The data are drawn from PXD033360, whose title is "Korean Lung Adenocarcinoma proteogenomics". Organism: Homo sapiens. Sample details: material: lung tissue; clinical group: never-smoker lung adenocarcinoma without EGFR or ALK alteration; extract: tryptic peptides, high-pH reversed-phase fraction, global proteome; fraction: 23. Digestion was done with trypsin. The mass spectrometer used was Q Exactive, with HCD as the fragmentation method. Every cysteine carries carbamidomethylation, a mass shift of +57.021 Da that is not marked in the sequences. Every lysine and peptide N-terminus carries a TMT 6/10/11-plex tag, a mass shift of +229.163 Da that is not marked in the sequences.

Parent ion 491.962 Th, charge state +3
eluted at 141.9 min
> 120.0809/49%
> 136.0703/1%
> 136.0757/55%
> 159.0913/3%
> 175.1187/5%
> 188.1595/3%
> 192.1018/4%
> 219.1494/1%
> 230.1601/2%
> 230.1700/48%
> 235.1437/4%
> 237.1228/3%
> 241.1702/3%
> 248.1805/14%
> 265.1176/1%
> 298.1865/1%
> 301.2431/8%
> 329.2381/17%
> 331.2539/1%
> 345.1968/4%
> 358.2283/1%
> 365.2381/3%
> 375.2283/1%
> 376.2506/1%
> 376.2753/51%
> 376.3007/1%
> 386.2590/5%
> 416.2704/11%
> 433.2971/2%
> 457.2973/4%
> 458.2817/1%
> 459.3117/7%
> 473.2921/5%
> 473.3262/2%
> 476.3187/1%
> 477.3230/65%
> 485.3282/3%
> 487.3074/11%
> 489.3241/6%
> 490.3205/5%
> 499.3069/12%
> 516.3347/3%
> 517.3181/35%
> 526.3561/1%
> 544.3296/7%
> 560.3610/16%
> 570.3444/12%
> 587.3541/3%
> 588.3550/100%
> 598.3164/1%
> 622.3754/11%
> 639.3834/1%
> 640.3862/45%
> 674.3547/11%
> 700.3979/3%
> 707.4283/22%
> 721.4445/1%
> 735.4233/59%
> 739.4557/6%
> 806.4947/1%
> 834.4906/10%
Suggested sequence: VSTAFVYTK (firm, 99%)
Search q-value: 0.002; Neutral mass: 1472.864 Da
Ion assignments:
y1	376.2753
y2	477.3230
y3	640.3862
y4	739.4557
b1	329.2381
b2	416.2704
b3	517.3181
b4	588.3550
b5	735.4233
b6	834.4906
y2-H2O	459.3117
y2-H2O²⁺	230.1601
y3-H2O	622.3754
y4-H2O	721.4445
b3-H2O	499.3069
b4-H2O	570.3444
a1	301.2431
a3	489.3241
a4	560.3610
a5	707.4283
a6	806.4947
int YT-CO	237.1228
int YT	265.1176
immonium F	120.0809
immonium Y	136.0757
cleaved tag	230.1700